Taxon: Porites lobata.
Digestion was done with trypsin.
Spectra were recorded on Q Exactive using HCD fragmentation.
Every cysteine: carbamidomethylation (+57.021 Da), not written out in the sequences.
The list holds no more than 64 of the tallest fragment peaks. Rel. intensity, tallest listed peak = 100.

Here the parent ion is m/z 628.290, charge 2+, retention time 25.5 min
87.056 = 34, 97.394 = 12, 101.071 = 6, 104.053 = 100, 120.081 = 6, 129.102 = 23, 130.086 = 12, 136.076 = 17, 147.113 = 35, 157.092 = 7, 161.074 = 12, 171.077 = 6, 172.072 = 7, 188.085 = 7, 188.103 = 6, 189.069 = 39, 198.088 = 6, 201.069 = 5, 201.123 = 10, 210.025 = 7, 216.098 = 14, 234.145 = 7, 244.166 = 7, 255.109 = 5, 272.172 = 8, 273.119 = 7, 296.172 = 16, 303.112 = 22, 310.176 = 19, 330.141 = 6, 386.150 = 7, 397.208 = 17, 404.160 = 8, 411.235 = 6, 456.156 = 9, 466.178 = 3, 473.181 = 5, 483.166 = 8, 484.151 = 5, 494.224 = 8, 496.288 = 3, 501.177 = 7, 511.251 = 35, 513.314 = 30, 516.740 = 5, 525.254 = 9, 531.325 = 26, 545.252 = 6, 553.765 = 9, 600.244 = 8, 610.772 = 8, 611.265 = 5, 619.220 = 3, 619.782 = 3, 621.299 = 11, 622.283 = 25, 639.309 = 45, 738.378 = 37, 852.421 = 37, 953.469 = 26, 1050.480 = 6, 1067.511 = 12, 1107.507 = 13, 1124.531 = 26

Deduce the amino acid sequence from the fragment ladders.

A precursor at m/z 628.290 with charge 2+ means a neutral mass of 1254.565 Da.

y series, C-terminal end first, starting from the mass of water plus a proton (19.018):
y1 147.113: +128.095 = K
y2 310.176: +163.063 = Y
y3 397.208: +87.032 = S
y4 511.251: +114.043 = N
y5 639.309: +128.058 = Q
y6 738.378: +99.069 = V
y7 852.421: +114.043 = N
y8 953.469: +101.048 = T
y9 1067.511: +114.042 = N
y10 1124.531: +57.020 = G
MH+ minus the last y ion: 131.04 = M

We read the b series from the N-terminus, starting from a proton (1.007):
b2 189.069: +188.062 = possibly G + M, or S + T
b3 303.112: +114.043 = N
b4 404.160: +101.048 = T

The matched peptide reads MGNTNVQNSYK and has a calculated mass of 1254.566 Da.

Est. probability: 99%
Identified fragments: 87.056 (Imm-N) | 101.071 (Imm-Q) | 104.053 (Imm-M) | 129.102 (y1-H2O) | 130.086 (y1-NH3) | 136.076 (Imm-Y) | 147.113 (y1) | 161.074 (a2) | 172.072 (internal GN) | 188.103 (internal NT-CO) | 189.069 (b2) | 198.088 (internal NT-H2O) | 216.098 (internal NT) | 255.109 (internal GNT-H2O) | 273.119 (internal GNT) | 303.112 (b3) | 310.176 (y2) | 330.141 (internal NTN) | 386.150 (b4-H2O) | 397.208 (y3) | 404.160 (b4) | 494.224 (y4-NH3) | 501.177 (b5-NH3) | 511.251 (y4) | 525.254 (y9-H2O^2) | 553.765 (y10-H2O^2) | 600.244 (b6-NH3) | 619.782 (prec-NH3^2) | 621.299 (y5-H2O) | 622.283 (y5-NH3) | 639.309 (y5) | 738.378 (y6) | 852.421 (y7) | 953.469 (y8) | 1050.480 (y9-NH3) | 1067.511 (y9) | 1107.507 (y10-NH3) | 1124.531 (y10)